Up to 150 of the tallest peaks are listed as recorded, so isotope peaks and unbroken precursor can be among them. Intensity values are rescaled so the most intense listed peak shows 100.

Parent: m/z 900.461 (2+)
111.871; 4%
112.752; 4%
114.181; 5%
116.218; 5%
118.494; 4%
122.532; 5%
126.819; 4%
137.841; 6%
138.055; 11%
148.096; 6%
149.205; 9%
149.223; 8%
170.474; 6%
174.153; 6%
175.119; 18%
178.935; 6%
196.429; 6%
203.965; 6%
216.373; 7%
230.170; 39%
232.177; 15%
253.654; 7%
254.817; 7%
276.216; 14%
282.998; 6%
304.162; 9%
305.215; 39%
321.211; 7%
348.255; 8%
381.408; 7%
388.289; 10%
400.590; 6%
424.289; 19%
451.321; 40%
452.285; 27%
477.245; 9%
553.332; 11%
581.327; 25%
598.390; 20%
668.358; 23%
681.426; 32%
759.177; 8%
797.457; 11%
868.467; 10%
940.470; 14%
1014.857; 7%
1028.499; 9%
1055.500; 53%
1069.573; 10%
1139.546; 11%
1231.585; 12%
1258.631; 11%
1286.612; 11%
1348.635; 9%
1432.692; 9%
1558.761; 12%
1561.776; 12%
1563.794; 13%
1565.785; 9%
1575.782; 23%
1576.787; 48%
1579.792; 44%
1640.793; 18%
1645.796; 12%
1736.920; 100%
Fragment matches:
- y1 +K(+304.21), 451.321
- y2 +F, 598.390
- y9, 1348.635
- b1 +(+304.21)-F, 452.285
- b2 +E, 581.327
- b3 +S, 668.358
- b6 +SGQ, 940.470
- b7 +D, 1055.500
- y3-CH4SO, 681.426
- y6-NH3, 1028.499
- a1, 424.289
- a2, 553.332
- p-CH4SO^2, 868.467
- cleaved tag, 305.215
Ranking:
1) (+304.21)-FESSGQDM(+15.99)FK(+304.21) 0.99
PTMs: a TMTpro tag on the N-terminus, oxidation on M8 and a TMTpro tag on K10 | Elemental formula: C67[13C]14H124N14[15N]4O25S | Bonds covered: 7 of 9 | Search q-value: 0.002 | Protein: Thyroid hormone receptor interactor 11 (Trip11, B2RY51) | Protein positions: 1144-1153 | Observed mass: 1798.907 Da

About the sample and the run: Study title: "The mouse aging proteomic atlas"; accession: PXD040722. The sample is from Mus musculus. Sample conditions: strain: C57BL/6J; genotype: wild type; mixed in run: ages 6, 15, 24 and 30 months. The protease here was trypsin. The peptides were measured on Orbitrap Fusion Lumos.